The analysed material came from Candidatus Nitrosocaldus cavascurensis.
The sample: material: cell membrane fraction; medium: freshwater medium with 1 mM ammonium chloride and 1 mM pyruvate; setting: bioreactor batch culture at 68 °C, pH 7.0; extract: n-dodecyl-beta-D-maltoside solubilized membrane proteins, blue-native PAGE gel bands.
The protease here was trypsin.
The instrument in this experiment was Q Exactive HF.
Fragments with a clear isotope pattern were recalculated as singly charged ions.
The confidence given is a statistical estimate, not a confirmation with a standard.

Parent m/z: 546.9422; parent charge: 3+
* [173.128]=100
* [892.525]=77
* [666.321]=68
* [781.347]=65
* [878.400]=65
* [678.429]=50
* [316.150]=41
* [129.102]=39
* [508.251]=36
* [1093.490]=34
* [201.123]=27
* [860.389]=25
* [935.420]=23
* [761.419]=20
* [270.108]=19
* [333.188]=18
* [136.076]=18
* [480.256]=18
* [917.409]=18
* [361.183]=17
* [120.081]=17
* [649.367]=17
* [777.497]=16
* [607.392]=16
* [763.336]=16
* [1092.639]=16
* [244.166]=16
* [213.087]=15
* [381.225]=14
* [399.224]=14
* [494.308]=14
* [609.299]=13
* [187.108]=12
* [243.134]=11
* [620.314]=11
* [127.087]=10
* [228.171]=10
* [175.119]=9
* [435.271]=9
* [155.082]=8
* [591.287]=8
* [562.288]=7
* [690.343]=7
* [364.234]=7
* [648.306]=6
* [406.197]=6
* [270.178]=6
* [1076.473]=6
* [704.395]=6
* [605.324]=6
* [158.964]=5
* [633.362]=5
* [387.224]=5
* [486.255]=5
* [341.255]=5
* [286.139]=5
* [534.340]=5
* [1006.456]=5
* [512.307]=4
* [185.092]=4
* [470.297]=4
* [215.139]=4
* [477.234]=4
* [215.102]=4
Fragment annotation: 666.321: y6, 781.347: y7, 878.400: y8, 508.251: y4, 860.389: y8-H2O, 935.420: y9, 761.419: b7, 270.108: int GPD, 136.076: imm(Y), 917.409: y9-H2O, 361.183: y3, 120.081: imm(F), 763.336: y7-H2O, 609.299: y5, 228.171: b2, 175.119: y1, 591.287: y5-H2O, 648.306: y6-H2O, 406.197: int IEY, 704.395: b6, 633.362: b5, 341.255: b3, 1006.456: y10, 470.297: b4, 477.234: int IEYA
Proposed peptides:
* VKIEYAGPDGTFGT(+27.99)R: 50%
* VKIEYAGPDGT(+27.99)FGTR: 35%
Protein match: Putative Surface associated S-layer protein (NCAV_0187, A0A2K5AP30); Protein's organism: Candidatus Nitrosocaldus; Measured neutral mass: 1637.805 Da